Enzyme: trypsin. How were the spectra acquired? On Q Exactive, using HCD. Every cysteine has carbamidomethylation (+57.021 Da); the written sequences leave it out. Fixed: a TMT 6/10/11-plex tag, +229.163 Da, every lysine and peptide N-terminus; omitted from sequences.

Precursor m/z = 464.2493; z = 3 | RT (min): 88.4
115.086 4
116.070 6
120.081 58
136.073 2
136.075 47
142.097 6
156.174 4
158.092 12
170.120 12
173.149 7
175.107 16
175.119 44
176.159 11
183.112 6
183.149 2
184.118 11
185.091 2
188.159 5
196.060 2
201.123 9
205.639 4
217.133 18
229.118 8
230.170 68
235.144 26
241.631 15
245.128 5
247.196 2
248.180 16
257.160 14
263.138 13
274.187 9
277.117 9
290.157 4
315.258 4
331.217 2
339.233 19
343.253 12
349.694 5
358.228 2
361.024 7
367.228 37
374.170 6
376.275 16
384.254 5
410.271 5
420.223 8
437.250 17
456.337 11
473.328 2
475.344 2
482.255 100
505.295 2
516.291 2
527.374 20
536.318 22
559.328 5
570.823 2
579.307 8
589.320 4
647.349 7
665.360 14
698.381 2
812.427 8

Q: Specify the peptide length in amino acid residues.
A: 9 amino acid residues.

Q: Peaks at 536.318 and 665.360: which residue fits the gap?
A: They sit 129.042 apart, and that matches glutamate (E) (residue mass 129.043).

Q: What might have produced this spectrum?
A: HDPFEVYVR
Confidence: 99%

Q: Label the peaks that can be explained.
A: 120.081 -> Imm-F | 136.075 -> Imm-Y | 158.092 -> y1-NH3+ | 175.119 -> y1+ | 184.118 -> b1++ | 201.123 -> EV-CO internal | 217.133 -> PF-CO internal | 229.118 -> EV internal | 230.170 -> whole tag | 235.144 -> VY-CO internal | 241.631 -> b2++ | 245.128 -> PF internal | 257.160 -> y2-NH3+ | 263.138 -> VY internal | 274.187 -> y2+ | 277.117 -> FE internal | 290.157 -> b3++ | 339.233 -> a1+ | 367.228 -> b1+ | 374.170 -> PFE internal | 420.223 -> y3-NH3+ | 437.250 -> y3+ | 482.255 -> b2+ | 536.318 -> y4+ | 579.307 -> b3+ | 647.349 -> y5-H2O+ | 665.360 -> y5+ | 812.427 -> y6+

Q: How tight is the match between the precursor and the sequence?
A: Calculated m/z 464.2487 implies an error of +1.2 ppm.